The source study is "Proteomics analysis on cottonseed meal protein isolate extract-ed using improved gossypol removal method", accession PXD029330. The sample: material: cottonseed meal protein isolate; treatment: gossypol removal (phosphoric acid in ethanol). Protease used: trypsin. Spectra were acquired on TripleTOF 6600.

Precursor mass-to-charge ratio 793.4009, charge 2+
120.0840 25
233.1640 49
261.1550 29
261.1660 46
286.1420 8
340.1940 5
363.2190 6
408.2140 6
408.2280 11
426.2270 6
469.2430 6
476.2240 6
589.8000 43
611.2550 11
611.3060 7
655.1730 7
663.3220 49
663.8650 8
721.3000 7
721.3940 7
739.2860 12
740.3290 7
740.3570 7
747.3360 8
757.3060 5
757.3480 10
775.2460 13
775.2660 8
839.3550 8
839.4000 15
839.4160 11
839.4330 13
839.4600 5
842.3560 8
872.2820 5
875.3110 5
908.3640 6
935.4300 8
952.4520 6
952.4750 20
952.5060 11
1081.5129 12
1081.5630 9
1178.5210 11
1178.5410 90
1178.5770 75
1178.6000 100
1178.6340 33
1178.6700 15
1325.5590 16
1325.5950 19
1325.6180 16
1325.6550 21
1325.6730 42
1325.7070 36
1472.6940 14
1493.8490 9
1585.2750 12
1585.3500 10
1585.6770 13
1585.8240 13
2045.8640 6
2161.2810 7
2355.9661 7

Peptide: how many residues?
Length: 12 residues.

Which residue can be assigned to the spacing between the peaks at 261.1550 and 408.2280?
The spacing of 147.0730 matches phenylalanine (F), whose residue mass is 147.0684.

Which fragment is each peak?
233.1640 a2+; 261.1550 b2+; 408.2280 b3+; 589.8000 y9++; 663.3220 y10++; 740.3290 y5+; 839.4000 y6+; 952.4750 y7+; 1081.5129 y8+; 1178.5770 y9+; 1325.6550 y10+; 1472.6940 y11+

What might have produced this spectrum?
LFFPELVEWSYR, 99%